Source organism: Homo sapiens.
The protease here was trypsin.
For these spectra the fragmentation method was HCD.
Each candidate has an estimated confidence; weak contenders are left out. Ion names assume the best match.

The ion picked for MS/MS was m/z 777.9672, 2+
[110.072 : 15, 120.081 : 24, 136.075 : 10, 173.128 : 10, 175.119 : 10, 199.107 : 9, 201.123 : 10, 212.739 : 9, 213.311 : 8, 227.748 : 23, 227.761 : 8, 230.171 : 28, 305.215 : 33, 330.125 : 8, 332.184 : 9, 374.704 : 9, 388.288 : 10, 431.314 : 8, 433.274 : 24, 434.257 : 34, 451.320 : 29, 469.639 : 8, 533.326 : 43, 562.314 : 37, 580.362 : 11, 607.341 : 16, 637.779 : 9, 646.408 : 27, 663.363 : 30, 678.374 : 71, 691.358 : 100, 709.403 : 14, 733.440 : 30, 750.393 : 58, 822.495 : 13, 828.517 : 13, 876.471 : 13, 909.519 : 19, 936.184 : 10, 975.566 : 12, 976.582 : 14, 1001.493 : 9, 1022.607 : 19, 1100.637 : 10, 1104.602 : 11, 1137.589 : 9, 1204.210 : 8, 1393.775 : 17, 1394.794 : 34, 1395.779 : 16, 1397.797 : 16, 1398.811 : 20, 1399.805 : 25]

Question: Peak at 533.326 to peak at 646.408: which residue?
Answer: The two peaks differ by 113.082; this matches leucine or isoleucine (L/I), residue mass 113.084.

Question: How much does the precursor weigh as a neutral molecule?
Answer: 1553.920 Da, from (m/z − 1.00728) × 2.

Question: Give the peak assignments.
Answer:
y1 +K[TMTpro]: 451.320
y2 +E: 580.362
y3 +E: 709.403
y4 +L: 822.495
y5 +S: 909.519
y6 +L: 1022.607
b1 +[TMTpro]-E: 434.257
b2 +V: 533.326
b3 +L: 646.408
b4 +S: 733.440
b6 +LE: 975.566
b7 +E: 1104.602
b5-18: 828.517
cleaved tag: 305.215

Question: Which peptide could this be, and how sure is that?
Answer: [TMTpro]-EVLSLEEK[TMTpro]
Certainty: confident, 99%

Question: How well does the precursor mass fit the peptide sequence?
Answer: The error is +2.4 ppm, given a calculated m/z of 777.9654.

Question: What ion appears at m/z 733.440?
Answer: The peak at m/z 733.440 is the ion b4, which here means the first 4 residues (EVLS), charge 1+.